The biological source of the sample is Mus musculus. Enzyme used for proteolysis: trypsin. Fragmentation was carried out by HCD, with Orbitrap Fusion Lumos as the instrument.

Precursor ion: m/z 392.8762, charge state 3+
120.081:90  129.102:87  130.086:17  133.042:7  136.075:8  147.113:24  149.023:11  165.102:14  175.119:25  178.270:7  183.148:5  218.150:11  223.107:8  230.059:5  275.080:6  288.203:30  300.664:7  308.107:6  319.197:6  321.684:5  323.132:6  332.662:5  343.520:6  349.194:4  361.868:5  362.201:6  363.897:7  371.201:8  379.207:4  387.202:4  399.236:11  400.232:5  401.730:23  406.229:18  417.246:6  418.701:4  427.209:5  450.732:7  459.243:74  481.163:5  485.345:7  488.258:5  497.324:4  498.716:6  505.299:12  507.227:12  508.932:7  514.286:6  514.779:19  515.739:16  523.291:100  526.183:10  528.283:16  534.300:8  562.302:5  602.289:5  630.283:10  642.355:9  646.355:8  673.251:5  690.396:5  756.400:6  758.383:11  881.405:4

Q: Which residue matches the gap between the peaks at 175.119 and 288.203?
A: A difference of 113.084 is observed; it matches leucine or isoleucine (L/I), residue mass 113.084.

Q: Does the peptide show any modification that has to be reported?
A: None to report.

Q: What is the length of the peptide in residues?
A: 9 residues in total.

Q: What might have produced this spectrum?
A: MKDRTQELR [0.99]

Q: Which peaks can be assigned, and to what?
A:
175.119  y1
288.203  y2
349.194  y8^3+
387.202  parent-NH3^3+
399.236  y3-H2O
400.232  KDR internal
401.730  y6^2+
417.246  y3
450.732  y7-NH3^2+
459.243  y7^2+
514.286  y8-H2O^2+
514.779  y8-NH3^2+
523.291  y8^2+
528.283  y4-NH3
646.355  y5